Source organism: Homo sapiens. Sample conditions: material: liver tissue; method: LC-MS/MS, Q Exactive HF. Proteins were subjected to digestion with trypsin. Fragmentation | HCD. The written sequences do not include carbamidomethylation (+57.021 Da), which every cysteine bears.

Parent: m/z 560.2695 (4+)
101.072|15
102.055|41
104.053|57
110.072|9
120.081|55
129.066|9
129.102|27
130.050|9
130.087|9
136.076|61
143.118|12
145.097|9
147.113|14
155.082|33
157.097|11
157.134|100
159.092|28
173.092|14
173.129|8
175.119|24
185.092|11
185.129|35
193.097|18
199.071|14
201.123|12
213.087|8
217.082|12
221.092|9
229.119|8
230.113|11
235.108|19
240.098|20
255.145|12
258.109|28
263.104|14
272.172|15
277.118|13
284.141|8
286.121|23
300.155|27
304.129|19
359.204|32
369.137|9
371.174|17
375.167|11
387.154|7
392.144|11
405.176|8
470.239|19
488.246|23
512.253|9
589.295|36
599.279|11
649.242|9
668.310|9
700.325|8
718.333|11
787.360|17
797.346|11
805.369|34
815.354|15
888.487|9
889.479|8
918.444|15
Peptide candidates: {"SPWVESEIGYTALSETESPR": "very high"}
Chemical formula: C98H148N24O36 | Explained intensity: 41% | From protein: Sulfotransferase 2A1 (SULT2A1, Q06520) | Order not shown by the fragments: S1-P2, S6-E7, I8-A12
Assignments: 136.076 Y immonium, 102.055 E immonium, 589.295 y5, 805.369 y7, 359.204 y3, 159.092 W immonium, 300.155 int EIG, 175.119 y1, 488.246 y4, 470.239 b4, 787.360 y7-H2O, 371.174 b3, 272.172 y2, 815.354 b7, 918.444 y8, 255.145 y2-NH3, 718.333 y6, 157.097 a2, 797.346 b7-H2O, 599.279 b5, 185.092 b2, 512.253 int PWVE, 668.310 b6-H2O, 700.325 y6-H2O